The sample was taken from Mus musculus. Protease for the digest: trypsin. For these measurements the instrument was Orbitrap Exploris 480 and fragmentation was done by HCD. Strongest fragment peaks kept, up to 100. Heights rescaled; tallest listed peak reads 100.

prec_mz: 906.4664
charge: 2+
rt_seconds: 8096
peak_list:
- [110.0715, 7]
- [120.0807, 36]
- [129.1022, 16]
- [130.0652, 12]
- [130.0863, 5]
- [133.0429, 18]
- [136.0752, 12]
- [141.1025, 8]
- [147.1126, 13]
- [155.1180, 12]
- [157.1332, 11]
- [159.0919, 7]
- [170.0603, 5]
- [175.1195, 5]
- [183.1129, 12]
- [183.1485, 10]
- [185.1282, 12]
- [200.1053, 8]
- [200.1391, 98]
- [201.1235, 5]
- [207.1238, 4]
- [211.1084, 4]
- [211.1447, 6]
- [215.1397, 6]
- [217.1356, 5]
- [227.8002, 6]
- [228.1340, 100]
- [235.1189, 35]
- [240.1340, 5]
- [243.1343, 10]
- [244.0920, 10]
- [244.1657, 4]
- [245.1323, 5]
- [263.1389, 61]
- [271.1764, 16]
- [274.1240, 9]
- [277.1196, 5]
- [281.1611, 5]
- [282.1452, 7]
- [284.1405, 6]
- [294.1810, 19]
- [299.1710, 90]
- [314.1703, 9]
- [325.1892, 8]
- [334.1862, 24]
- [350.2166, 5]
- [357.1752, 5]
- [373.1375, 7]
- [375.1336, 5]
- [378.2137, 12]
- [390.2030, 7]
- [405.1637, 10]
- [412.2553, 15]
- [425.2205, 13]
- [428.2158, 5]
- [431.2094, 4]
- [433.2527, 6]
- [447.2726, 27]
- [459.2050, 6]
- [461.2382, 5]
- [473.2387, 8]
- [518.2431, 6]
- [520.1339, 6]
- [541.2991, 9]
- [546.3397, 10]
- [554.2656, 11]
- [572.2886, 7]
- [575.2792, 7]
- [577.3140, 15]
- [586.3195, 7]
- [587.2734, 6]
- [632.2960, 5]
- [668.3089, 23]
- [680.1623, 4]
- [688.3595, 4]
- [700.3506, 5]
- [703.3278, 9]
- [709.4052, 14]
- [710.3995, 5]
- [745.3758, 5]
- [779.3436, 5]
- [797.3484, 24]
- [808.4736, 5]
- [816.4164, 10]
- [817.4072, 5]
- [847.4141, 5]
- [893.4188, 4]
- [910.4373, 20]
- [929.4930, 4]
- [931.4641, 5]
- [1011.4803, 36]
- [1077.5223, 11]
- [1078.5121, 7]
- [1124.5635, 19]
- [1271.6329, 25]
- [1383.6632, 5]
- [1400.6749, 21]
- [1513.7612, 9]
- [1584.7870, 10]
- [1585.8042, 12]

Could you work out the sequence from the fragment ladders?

The precursor ion (m/z 906.4664, charge 2+) has a neutral mass of 1810.918 Da.

y series, reading in from the C-terminus, initial value water plus a proton (19.018):
y1 147.1126: +128.0948 = K
y2 294.1810: +147.0684 = F
y3 425.2205: +131.0395 = M
y4 554.2656: +129.0451 = E
y5 668.3089: +114.0433 = N
y6 797.3484: +129.0395 = E
y7 910.4373: +113.0889 = L/I
y8 1011.4803: +101.0430 = T
y9 1124.5635: +113.0832 = L/I
y10 1271.6329: +147.0694 = F
y11 1400.6749: +129.0420 = E
y12 1513.7612: +113.0863 = L/I
y13 1584.7870: +71.0258 = A
Last y -> MH+ (whole peptide): 227.14 = possibly A + R, or L/I + N, or Q + V

Stepping through the b ions from the N-terminus, beginning from a proton (1.007):
b2 228.1340: +227.1267 = possibly A + R, or L/I + N, or Q + V
b3 299.1710: +71.0370 = A
b4 412.2553: +113.0843 = L/I
b5 541.2991: +129.0438 = E
b6 688.3595: +147.0604 = F

Putting the steps together: [227.1267 Da]ALEFLTLENEMFK. This is not a full sequence. Each L may be isoleucine.

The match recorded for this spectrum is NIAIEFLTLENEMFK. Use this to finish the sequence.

NI accounts for the 227.1267 gap (calc. 227.127).
Peptide mass: 1810.918 Da (calculated).

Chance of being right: 99%
Identified fragments: 120.0807 is immonium F | 129.1022 is y1-18 | 130.0863 is y1-17 | 147.1126 is y1 | 157.1332 is IA-28 internal | 185.1282 is IA internal | 200.1391 is a2 | 211.1084 is b2-17 | 215.1397 is LT internal | 228.1340 is b2 | 243.1343 is IE internal | 244.0920 is EN internal | 271.1764 is a3 | 277.1196 is EF internal | 281.1611 is b3-18 | 282.1452 is b3-17 | 294.1810 is y2 | 299.1710 is b3 | 314.1703 is AIE internal | 357.1752 is LEN internal | 373.1375 is ENE internal | 375.1336 is NEM internal | 390.2030 is IEF internal | 412.2553 is b4 | 425.2205 is y3 | 461.2382 is AIEF internal | 541.2991 is b5 | 554.2656 is y4 | 668.3089 is y5 | 688.3595 is b6 | 779.3436 is y6-18 | 797.3484 is y6 | 910.4373 is y7 | 1011.4803 is y8 | 1124.5635 is y9 | 1271.6329 is y10 | 1400.6749 is y11 | 1513.7612 is y12 | 1584.7870 is y13